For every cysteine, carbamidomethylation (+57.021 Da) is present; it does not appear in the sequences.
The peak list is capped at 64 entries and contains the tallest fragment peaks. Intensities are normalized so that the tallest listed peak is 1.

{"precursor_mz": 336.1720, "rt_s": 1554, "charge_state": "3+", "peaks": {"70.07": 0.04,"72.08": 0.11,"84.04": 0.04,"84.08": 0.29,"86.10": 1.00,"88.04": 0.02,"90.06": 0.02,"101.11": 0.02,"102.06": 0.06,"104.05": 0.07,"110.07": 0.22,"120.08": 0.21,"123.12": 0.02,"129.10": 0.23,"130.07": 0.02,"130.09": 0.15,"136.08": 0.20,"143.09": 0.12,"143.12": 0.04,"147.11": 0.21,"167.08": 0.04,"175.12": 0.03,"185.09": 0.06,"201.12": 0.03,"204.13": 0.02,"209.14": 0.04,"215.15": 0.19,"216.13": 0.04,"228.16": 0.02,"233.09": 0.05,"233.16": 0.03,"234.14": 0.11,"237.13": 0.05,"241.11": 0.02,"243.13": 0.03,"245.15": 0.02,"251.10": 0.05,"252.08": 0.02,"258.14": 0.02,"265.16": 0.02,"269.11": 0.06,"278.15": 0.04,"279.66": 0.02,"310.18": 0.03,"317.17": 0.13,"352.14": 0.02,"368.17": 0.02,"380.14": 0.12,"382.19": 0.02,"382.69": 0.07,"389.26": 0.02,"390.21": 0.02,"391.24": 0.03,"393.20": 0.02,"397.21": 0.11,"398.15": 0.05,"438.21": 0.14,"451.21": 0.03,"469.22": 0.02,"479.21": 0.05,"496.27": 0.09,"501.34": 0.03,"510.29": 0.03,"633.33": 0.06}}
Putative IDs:
  LEMHVYSK | 0.99
Mods: none
Formula: C45H71N11O13S
Calculated monoisotopic mass: 1005.4954 Da
Precursor error: -1.2 ppm
Intensity explained: 73%
Cleavages seen: 6 of 7
Peaks accounted for:
y1: 147.11
y2: 234.14
y3: 397.21
y4: 496.27
y5: 633.33
y5^2: 317.17
y6^2: 382.69
b2: 243.13
y1-H2O: 129.10
y1-NH3: 130.09
y2-H2O: 216.13
y7-H2O^2: 438.21
HV-CO internal: 209.14
HV internal: 237.13
MH-CO internal: 241.11
YS internal: 251.10
MH internal: 269.11
MHV internal: 368.17
EMH-H2O internal: 380.14
EMH internal: 398.15
V immonium: 72.08
E-H2O immonium: 84.04
K-NH3 immonium: 84.08
L/I immonium: 86.10
K immonium: 101.11
E immonium: 102.06
M immonium: 104.05
H immonium: 110.07
Y immonium: 136.08

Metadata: The biological material was derived from Homo sapiens. The sample: strain: K562; treatment: none (nuclear proteome); extract: nuclear extract, FASP digest; method: label-free, SAX fractionation; fraction: SAX pH 6. Digestion was done with trypsin. The data were collected using HCD fragmentation.